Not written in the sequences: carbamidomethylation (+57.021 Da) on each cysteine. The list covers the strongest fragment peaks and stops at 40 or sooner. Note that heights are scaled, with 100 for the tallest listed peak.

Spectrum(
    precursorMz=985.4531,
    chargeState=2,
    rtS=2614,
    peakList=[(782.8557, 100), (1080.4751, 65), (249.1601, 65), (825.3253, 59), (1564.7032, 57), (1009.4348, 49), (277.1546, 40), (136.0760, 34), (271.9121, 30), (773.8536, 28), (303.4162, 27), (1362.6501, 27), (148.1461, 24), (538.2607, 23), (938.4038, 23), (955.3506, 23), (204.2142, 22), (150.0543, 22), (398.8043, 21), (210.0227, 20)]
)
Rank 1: YLEPGSGSVAALTQCCEK
Reliability: 90%
Mods: only the fixed ones | Calculated mass: 1968.8921 Da | Error: -0.2 ppm | Intensity explained: 69% | Bond coverage: 6 of 17 | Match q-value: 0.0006 | Residues whose order the peaks leave open: Y1-L2, P4-V9, T13-K18
Fragment ions: 136.0760 imm. Y | 249.1601 a(2) | 277.1546 b(2) | 773.8536 y(15)-18(2+) | 782.8557 y(15)(2+) | 825.3253 y(6) | 938.4038 y(7) | 1009.4348 y(8) | 1080.4751 y(9) | 1564.7032 y(15)

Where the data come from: The protease used was trypsin. Run on Q Exactive, fragmented with HCD.